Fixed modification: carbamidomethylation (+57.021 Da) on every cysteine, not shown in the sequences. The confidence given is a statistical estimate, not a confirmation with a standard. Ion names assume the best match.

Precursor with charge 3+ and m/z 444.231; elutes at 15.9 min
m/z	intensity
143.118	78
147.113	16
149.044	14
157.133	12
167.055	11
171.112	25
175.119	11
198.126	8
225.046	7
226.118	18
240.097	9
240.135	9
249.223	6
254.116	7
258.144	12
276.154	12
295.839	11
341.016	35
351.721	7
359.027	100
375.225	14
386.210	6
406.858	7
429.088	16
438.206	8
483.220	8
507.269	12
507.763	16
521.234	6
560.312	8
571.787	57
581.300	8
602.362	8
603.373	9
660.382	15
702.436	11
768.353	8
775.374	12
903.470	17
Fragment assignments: a2 (143.118) | y1 (147.113) | b2 (171.112) | y2-H2O (258.144) | y2 (276.154) | y3 (375.225) | y9-H2O(2+) (507.269) | y9-NH3(2+) (507.763) | y10-H2O(2+) (571.787) | b7-H2O (768.353) | y7 (775.374) | y8 (903.470)
Sequence: AVEQKDDAVVEK
Estimated probability: 99%
Mods: none; Formula: C56H95N15O22; Matched intensity: 42%; Bond coverage: 6 of 11; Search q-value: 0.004; Measured neutral mass: 1329.671 Da; Residues the ladder does not order: A1-V2, E3-Q4, D6-V9

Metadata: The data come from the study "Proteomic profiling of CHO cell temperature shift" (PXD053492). The analysed material came from Cricetulus griseus. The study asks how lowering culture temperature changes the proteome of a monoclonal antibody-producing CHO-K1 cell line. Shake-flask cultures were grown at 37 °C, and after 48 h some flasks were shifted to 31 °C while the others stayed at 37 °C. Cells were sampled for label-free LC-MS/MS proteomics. Cells were lysed in RIPA buffer with sonication, then digested with trypsin by semi-automated SP3. Peptides were separated by nano C18 reversed-phase LC with a 150 min gradient and analysed by Orbitrap DDA (top 20 HCD) in positive mode. The sample: strain: CHO-K1 (monoclonal antibody producing); material: cells; medium: SFM-II; treatment: temperature shift to 31 °C. Proteolytic enzyme: trypsin. Spectra were acquired by HCD fragmentation; the instrument was Orbitrap Eclipse.